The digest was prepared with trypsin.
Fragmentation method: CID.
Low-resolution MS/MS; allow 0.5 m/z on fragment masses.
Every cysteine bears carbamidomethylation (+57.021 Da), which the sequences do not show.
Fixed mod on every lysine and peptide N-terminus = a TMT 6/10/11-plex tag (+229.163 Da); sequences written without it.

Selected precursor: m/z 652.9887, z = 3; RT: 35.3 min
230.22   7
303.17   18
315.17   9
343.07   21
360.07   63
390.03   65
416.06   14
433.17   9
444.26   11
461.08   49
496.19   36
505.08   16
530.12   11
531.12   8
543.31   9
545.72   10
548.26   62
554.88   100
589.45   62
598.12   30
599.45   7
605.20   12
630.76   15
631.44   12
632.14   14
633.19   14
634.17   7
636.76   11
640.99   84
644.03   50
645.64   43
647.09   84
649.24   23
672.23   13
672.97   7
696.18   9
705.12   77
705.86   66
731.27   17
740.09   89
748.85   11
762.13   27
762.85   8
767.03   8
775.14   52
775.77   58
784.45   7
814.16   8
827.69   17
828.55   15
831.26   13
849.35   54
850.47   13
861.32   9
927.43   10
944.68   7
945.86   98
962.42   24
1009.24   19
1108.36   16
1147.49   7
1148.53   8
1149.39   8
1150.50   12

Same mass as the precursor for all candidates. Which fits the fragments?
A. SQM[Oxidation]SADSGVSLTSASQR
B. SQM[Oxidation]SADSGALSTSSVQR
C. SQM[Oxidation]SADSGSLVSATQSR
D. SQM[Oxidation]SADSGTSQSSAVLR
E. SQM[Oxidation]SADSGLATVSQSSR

Answer: A
Tally of matched b and y ions: 9 for A, 2 for B, 5 for C, 3 for D and 1 for E.

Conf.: 99%
Assignments:
y2	303.17
y3	390.03
y4	461.08
b8-H2O 2+	496.19
b8 2+	505.08
y5-H2O	530.12
b9-H2O 2+	545.72
y5	548.26
b9 2+	554.88
b10-H2O 2+	589.45
b10 2+	598.12
y13-H2O 2+	630.76
y6-NH3	632.14
b11-H2O 2+	645.64
prec-H2O 3+	647.09
y6	649.24
b12-H2O 2+	696.18
b12 2+	705.12
b13 2+	748.85
y7	762.13
b14 2+	784.45
b15 2+	827.69
y8	849.35
y8 isotope	850.47
b8	1009.24
b9	1108.36